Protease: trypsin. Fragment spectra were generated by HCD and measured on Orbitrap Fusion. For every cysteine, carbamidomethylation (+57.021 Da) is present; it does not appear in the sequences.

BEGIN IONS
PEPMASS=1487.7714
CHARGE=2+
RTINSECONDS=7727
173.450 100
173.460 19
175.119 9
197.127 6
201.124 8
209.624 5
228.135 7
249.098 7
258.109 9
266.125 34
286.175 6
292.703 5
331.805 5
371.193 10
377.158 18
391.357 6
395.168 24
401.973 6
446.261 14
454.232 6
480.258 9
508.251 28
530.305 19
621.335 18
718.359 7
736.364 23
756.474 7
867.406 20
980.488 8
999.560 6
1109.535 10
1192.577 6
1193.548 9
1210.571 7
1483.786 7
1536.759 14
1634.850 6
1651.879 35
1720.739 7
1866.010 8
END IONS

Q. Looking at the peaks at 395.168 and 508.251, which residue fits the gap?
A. Here the gap is 113.083, a match for leucine or isoleucine (L/I) with its residue mass of 113.084.

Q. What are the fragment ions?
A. 175.119 = y1+ +R; 530.305 = y5+; 756.474 = y7+ +LI; 999.560 = y9+ +NE; 1483.786 = y13+; 1651.879 = y15+ +PA; 1866.010 = y17+ +TL; 266.125 = b2+ +HQ; 395.168 = b3+ +E; 508.251 = b4+ +I; 621.335 = b5+ +I; 736.364 = b6+ +D; 867.406 = b7+ +M; 980.488 = b8+ +I; 1109.535 = b9+ +E; 1210.571 = b10+ +T; 1634.850 = y15-NH3+; 249.098 = b2-NH3+; 377.158 = b3-H2O+; 718.359 = b6-H2O+; 1192.577 = b10-H2O+; 1193.548 = b10-NH3+; 480.258 = a4+; 228.135 = int LN; 258.109 = int QE; 371.193 = int QEI

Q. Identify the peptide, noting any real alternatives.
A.
#1 HQEIIDMIETLPAEQLNNELIGQLGR | 99%

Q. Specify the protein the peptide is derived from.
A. Tetratricopeptide repeat protein (HMPREF0397_0477, D5RB92), residues 18 to 43.